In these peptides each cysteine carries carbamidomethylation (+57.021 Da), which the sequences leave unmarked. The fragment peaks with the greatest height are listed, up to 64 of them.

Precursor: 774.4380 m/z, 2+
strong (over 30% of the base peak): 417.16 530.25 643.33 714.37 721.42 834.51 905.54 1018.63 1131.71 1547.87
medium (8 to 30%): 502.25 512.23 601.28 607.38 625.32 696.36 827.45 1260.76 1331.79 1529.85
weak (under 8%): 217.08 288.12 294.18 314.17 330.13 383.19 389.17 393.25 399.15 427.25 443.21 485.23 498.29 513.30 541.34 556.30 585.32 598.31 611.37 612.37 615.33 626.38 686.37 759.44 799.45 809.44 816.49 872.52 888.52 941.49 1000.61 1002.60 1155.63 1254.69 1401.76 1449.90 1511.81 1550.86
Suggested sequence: SEAEILAINK[+86.0368]VFK
Probability: 0.90
PTMs: hydroxyisobutyrylation on K10
Formula: C71H118N16O22
Calculated mass: 1546.8607 Da
Mass error: +0.5 ppm
Backbone bonds with an ion: 11 of 12
Source protein: Acylcarnitine hydrolase (Ces2c, Q91WG0)
Taxon: Mus musculus
Neutral mass: 1546.861 Da
Order taken from the database: S1-E2
Explained peaks: b2 at 217.08, b3 at 288.12, y2 at 294.18, int AEI at 314.17, int EAE at 330.13, a4 at 389.17, y3 at 393.25, b4-H2O at 399.15, b4 at 417.16, int AEIL at 427.25, int EAEI at 443.21, a5 at 502.25, b5-H2O at 512.23, int AINK[+86.0368] at 513.30, b5 at 530.25, int INK[+86.0368]V at 541.34, y4 at 607.38, a6 at 615.33, b6-H2O at 625.32, b6 at 643.33, a7 at 686.37, b7-H2O at 696.36, b7 at 714.37, y5 at 721.42, a8 at 799.45, b8-H2O at 809.44, b8 at 827.45, y6 at 834.51, y7-NH3 at 888.52, y7 at 905.54, b9 at 941.49, y8 at 1018.63, y9 at 1131.71, b10 at 1155.63, b11 at 1254.69, y10 at 1260.76, y11 at 1331.79, b12 at 1401.76, prec at 1547.87

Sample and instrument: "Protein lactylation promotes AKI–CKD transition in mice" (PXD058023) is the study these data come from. The sample analysed here came from Mus musculus. Recorded for this sample: material: kidney. The protease used was trypsin. The spectra were recorded on timsTOF Pro. Peaks come from MaxQuant's processed lists, in which most multiply charged fragments are given as 1+.